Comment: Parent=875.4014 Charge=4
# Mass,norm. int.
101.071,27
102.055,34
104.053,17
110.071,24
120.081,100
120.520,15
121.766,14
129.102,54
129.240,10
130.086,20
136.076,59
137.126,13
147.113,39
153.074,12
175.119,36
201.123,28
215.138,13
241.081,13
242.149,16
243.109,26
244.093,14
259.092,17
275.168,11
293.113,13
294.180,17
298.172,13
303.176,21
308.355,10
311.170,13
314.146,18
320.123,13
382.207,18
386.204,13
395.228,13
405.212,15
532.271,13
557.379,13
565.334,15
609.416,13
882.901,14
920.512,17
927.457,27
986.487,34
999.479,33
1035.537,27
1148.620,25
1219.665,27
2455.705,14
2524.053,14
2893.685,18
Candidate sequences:
- AGNALGGVDNEEEEELGDEAMM[+15.9949]ALDQNLASLFK isolated at M+2: 45%
- AGNALGGVDNEEEEELGDEAM[+15.9949]MALDQNLASLFK isolated at M+2: 40%
Species: Mus musculus
Neutral mass: 3497.576 Da (M+2 peak)
Matched peaks (best match): 147.113 -> y1; 294.180 -> y2; 565.334 -> y5; 920.512 -> y8; 1035.537 -> y9; 1148.620 -> y10; 1219.665 -> y11; 243.109 -> b3; 314.146 -> b4; 129.102 -> y1-H2O; 130.086 -> y1-NH3; 101.071 -> a2; 242.149 -> ALG internal; 386.204 -> NLAS internal; 102.055 -> immonium E; 104.053 -> immonium M; 120.081 -> immonium F

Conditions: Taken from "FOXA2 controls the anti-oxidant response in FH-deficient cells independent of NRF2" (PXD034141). The sample is from Mus musculus. Sample details: strain: Fh1-/- clone 1 cell line; material: cells; genotype: Fh1 knockout; time: 48 hours culture; extract: RIME immunoprecipitation, on-bead tryptic digest. Peptides were produced with trypsin as the protease. Instrument: Q Exactive HF (fragmentation by HCD).